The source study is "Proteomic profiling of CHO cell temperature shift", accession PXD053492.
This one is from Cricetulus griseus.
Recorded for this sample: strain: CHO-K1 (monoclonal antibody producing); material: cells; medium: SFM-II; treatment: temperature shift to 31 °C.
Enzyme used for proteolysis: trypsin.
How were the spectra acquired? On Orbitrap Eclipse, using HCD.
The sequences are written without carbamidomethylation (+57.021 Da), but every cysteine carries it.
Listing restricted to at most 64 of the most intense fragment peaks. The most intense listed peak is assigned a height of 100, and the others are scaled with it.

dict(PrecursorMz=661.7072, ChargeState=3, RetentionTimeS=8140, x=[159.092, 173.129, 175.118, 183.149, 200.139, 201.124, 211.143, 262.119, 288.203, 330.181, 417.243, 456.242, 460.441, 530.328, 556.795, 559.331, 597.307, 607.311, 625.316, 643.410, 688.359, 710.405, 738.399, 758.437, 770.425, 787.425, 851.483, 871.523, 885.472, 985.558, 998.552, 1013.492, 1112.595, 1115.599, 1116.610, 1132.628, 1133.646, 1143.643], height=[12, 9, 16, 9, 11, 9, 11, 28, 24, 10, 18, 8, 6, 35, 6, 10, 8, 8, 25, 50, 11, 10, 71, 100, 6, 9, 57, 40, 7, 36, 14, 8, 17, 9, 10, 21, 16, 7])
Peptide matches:
  IPPESTLIFNIDLLEIR: secure, 99%
Modifications: none
Formula: C92H151N21O27
Precursor error: -4.6 ppm
Intensity explained: 81%
Cleavages seen: 12 of 16
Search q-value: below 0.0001
From protein: peptidylprolyl isomerase (Fkbp14, A0A9J7KCM6)
Residues: 146-162
Taxon: Cricetulus griseus
Matched peaks: 175.118: y1+; 183.149: a2+; 211.143: b2+; 262.119: FN internal; 288.203: y2+; 417.243: y3+; 456.242: NIDL internal; 530.328: y4+; 607.311: b6-H2O+; 625.316: b6+; 643.410: y5+; 710.405: a7+; 738.399: b7+; 758.437: y6+; 851.483: b8+; 871.523: y7+; 985.558: y8+; 998.552: b9+; 1112.595: b10+; 1115.599: y9-NH3+; 1116.610: y9-NH3+ 13C; 1132.628: y9+